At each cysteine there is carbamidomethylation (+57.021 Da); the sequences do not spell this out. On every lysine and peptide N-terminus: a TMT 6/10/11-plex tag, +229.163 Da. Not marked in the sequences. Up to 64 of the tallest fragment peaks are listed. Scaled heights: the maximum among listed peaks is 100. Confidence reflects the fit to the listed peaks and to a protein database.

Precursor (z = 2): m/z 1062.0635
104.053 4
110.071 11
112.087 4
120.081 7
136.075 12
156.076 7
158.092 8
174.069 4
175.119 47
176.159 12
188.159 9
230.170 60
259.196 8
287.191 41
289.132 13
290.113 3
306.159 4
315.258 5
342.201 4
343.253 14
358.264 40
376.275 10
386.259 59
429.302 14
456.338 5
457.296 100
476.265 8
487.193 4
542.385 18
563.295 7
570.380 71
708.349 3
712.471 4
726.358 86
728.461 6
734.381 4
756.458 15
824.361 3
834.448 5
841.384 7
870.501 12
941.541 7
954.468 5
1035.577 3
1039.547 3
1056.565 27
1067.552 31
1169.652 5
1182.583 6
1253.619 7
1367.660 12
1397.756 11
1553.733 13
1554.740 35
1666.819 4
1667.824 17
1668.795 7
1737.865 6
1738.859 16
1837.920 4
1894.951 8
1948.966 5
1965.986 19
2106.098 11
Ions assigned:
457.296 b3
726.358 y6
570.380 b4
230.170 whole tag
386.259 b2
175.119 y1
287.191 b1
358.264 a2
1067.552 y9
1056.565 b8
542.385 a4
756.458 b5
429.302 a3
1553.733 y13
289.132 y2-NH3
136.075 imm(Y)
1367.660 y12
870.501 b6
1397.756 b11
259.196 a1
158.092 y1-NH3
476.265 y4
1253.619 y11
841.384 y7
563.295 y5
941.541 b7
1182.583 y10
728.461 a5
1737.865 y15
954.468 y8
1169.652 b9
306.159 y2
1666.819 y14
112.087 imm(R-NH3)
104.053 imm(M)
487.193 int(WNAD)
342.201 int(DLL)
708.349 y6-H2O
824.361 y7-NH3
1039.547 b8-NH3
Top candidate: GVAIWNADLLDYSGLMR (0.99)
PTMs: only the fixed ones | Elemental formula: C93[13C]4H152N23[15N]O27S | Monoisotopic mass: 2122.1084 Da | Error: +1.9 ppm | Share of listed intensity explained: 78% | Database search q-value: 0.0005 | Protein: GH18 domain-containing protein (NEMVEDRAFT_v1g171613, A7SKK4) | Location: 345-361 | Protein's organism: Nematostella vectensis | Residues the ladder does not order: G14-L15

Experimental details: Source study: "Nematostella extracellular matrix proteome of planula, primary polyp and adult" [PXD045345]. The sample was prepared from Nematostella vectensis. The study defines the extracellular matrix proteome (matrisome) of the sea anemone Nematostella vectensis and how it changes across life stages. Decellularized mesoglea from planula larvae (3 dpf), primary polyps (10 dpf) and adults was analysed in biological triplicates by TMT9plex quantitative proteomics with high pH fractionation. Sample details: material: decellularized mesoglea (extracellular matrix). The protease here was trypsin. MS instrument: Q Exactive.